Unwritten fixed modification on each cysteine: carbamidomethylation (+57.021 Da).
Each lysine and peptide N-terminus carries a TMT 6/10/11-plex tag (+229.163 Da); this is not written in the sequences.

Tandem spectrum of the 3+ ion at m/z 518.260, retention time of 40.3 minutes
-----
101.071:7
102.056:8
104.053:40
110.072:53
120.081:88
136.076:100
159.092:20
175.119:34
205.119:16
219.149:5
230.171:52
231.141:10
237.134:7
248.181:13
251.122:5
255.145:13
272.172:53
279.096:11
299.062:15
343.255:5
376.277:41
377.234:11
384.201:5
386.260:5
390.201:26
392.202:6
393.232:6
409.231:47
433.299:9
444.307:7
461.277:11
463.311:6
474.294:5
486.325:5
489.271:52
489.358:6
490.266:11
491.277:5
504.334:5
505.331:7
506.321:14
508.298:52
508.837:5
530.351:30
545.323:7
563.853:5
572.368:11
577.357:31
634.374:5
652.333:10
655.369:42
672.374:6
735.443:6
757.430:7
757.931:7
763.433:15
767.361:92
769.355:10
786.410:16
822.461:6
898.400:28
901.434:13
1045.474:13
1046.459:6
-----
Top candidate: CVYDMFVHPR (99%)
Chemical formula: C67[13C]4H106N17[15N]O17S2
Monoisotopic mass: 1551.7529 Da
Explained intensity: 70%
Bond coverage: 9 of 9
Protein: Histone-lysine N-methyltransferase SETD7 (Setd7, A0A8I6A0F7)
Protein positions: 304-313
Measured neutral mass: 1551.758 Da
Cleavage: one end was not made by the enzyme
Peak annotations: imm. M at 104.053 | imm. H at 110.072 | imm. F at 120.081 | imm. Y at 136.076 | y1 at 175.119 | y3++ at 205.119 | intact tag at 230.171 | internal VH at 237.134 | y2-NH3 at 255.145 | y2 at 272.172 | internal YD at 279.096 | internal FVH at 384.201 | b1 at 390.201 | y3-NH3 at 392.202 | y3 at 409.231 | a2 at 461.277 | b2 at 489.271 | y4-NH3 at 491.277 | y4 at 508.298 | b3 at 652.333 | y5 at 655.369 | b4 at 767.361 | y6 at 786.410 | b5 at 898.400 | y7 at 901.434 | b6 at 1045.474

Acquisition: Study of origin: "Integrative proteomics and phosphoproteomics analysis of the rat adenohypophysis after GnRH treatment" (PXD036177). The sample was taken from Rattus norvegicus. Proteins were cut into peptides with trypsin. Mass spectrometer Q Exactive HF, fragmentation HCD.